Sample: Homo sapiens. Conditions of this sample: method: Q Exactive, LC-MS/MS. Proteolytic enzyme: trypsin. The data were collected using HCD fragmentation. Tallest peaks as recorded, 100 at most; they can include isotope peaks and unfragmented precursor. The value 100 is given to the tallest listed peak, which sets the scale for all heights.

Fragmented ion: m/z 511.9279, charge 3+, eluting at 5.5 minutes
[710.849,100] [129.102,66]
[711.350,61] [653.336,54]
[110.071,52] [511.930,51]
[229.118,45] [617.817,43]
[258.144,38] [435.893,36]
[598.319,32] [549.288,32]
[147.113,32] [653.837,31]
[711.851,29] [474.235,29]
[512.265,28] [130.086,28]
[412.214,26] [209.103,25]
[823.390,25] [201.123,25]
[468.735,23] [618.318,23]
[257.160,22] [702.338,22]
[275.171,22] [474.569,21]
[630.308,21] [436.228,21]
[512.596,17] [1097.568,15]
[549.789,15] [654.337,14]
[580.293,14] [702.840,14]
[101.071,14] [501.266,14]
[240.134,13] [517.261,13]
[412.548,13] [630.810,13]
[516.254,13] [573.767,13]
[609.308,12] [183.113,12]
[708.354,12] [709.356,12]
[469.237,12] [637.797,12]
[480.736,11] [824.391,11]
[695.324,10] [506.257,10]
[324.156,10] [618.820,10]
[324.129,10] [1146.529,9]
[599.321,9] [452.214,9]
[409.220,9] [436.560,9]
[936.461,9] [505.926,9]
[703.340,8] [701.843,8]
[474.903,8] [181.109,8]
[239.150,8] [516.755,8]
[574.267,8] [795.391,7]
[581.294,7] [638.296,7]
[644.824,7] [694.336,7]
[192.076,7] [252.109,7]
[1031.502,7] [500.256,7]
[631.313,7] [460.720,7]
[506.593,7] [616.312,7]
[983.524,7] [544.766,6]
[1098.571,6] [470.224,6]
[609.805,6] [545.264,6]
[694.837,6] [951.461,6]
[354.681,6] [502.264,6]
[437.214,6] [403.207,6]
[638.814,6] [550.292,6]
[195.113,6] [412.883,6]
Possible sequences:
- IDAHNTRQPPEQK - good, 90%
Theoretical neutral mass: 1532.7696 Da; Precursor error: -5.0 ppm; Bond coverage: 9 of 12
Identified fragments:
- y1, 147.11
- y2, 275.17
- y4, 501.27
- y5, 598.32
- y8, 983.52
- y9, 1097.57
- y9^2, 549.29
- y10^2, 617.82
- y10^3, 412.21
- y11^2, 653.34
- y11^3, 435.89
- y12^2, 710.85
- y12^3, 474.24
- b2, 229.12
- b4, 437.21
- b8, 936.46
- b8^2, 468.74
- b9^2, 517.26
- b11^2, 630.31
- b12^2, 694.34
- y1-H2O, 129.10
- y1-NH3, 130.09
- y2-H2O, 257.16
- y2-NH3, 258.14
- y10-NH3^2, 609.31
- y11-NH3^2, 644.82
- y12-H2O^2, 701.84
- y12-NH3^2, 702.34
- a2, 201.12
- a4, 409.22
- p-H2O^3, 505.93
- p-NH3^3, 506.26
- p^3, 511.93
- internal AH-CO, 181.11
- internal PP, 195.11
- internal AH, 209.10
- internal HN, 252.11
- internal DAH, 324.13
- internal PPE, 324.16
- internal QPPE, 452.21
- internal NTRQ, 500.26
- imm(Q), 101.07
- imm(H), 110.07
- y10^3 M+1, 412.55
- y10^3 M+2, 412.88
- y11^3 M+1, 436.23
- y11^3 M+2, 436.56
- b8^2 M+1, 469.24
- y12^3 M+1, 474.57
- y12^3 M+2, 474.90
- p-NH3^3 M+1, 506.59
- p^3 M+1, 512.27
- p^3 M+2, 512.60
- y9^2 M+1, 549.79
- y9^2 M+2, 550.29
- y5 M+1, 599.32
- y10-NH3^2 M+1, 609.81
- y10^2 M+1, 618.32
- y10^2 M+2, 618.82
- b11^2 M+1, 630.81
- b11^2 M+2, 631.31
- y11^2 M+1, 653.84
- y11^2 M+2, 654.34
- b12^2 M+1, 694.84
- y12-NH3^2 M+1, 702.84
- y12-NH3^2 M+2, 703.34
- y12^2 M+1, 711.35
- y12^2 M+2, 711.85
- y9 M+1, 1098.57